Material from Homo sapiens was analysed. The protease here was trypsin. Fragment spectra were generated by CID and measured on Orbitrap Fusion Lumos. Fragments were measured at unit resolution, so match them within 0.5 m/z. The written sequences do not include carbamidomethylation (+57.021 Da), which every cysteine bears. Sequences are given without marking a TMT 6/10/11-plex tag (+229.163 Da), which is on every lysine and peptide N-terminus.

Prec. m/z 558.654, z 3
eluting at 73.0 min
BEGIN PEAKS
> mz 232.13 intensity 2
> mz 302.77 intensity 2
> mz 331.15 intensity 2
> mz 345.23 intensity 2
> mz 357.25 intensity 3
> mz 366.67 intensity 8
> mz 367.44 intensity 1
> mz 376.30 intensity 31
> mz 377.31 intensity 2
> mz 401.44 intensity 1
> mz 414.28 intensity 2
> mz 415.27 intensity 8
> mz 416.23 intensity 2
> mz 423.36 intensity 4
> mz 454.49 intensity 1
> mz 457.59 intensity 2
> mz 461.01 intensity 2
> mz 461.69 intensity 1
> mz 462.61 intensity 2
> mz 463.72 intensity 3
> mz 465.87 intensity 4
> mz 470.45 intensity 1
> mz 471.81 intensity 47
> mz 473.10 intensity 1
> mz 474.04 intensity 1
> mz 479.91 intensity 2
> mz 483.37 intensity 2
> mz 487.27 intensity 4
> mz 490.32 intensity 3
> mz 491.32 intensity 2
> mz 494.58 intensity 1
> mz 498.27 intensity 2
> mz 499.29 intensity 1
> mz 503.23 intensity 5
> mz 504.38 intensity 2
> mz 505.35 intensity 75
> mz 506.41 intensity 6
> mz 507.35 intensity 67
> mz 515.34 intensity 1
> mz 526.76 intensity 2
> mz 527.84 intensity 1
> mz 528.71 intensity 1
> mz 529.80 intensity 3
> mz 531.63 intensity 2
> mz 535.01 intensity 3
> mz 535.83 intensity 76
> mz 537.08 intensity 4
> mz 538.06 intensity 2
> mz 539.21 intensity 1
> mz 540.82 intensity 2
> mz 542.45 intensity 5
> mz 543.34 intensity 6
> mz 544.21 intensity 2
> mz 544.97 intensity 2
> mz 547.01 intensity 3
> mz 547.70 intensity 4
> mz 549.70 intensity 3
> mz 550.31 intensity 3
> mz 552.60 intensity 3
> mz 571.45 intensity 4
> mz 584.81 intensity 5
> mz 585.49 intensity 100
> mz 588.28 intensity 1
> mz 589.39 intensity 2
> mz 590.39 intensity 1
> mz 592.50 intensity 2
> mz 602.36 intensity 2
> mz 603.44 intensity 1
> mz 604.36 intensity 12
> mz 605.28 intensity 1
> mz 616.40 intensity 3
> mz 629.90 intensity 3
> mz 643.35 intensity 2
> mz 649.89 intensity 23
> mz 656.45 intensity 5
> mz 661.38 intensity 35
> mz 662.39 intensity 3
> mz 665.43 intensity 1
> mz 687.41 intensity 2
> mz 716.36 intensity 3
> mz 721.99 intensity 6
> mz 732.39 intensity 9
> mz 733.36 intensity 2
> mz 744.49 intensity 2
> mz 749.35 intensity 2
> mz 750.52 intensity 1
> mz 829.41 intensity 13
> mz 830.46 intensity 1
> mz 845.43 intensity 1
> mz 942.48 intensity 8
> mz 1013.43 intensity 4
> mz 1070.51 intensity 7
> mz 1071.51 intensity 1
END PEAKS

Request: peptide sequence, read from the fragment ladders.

For the precursor at m/z 558.654 in charge state 3+, the neutral mass is 1672.940 Da.

y ions: C-terminus first, starting mass water plus a proton (19.018):
y1 376.30: +357.28 = K(+229.16)
y2 505.35: +129.05 = E
y3 604.36: +99.01 = V
y4 661.38: +57.02 = G
y5 732.39: +71.01 = A
From the final y ion to the full peptide (MH+): 941.56 = a stretch of undetermined residues

Take a proton (1.007) as the start and read the b series from the N-terminus:
b? 716.36: +715.35 = a gap consistent with E + K(+229.16), after taking off the terminal +229.16
b? 829.41: +113.05 = L/I
b? 942.48: +113.07 = L/I
b? 1013.43: +70.95 = A
b? 1070.51: +57.08 = G
How far from the last b ion to MH+ minus water? 585.43 = a stretch of undetermined residues

From these steps alone: (715.35 Da)LLAGVEK. Any L could be I.

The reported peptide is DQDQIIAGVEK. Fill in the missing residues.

715.35 = (tmt)-DQDQ (calculated 715.334)
Calculated mass 1672.940 Da; observed 1672.940 Da.

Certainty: almost certain
Assignments: 585.49 b9++; 535.83 b8++; 505.35 y2+; 507.35 b7++; 471.81 b6++; 661.38 y4+; 376.30 y1+; 649.89 b10++; 829.41 b5+; 604.36 y3+; 732.39 y5+; 942.48 b6+; 366.67 y5++; 1070.51 b8+; 506.41 y2+ M+1; 1013.43 b7+; 423.36 y6++; 487.27 y2-H2O+; 662.39 y4+ M+1; 716.36 b4+; 377.31 y1+ M+1; 498.27 b7-H2O++; 331.15 y4++; 643.35 y4-H2O+; 733.36 y5+ M+1; 830.46 b5+ M+1; 605.28 y3+ M+1; 1071.51 b8+ M+1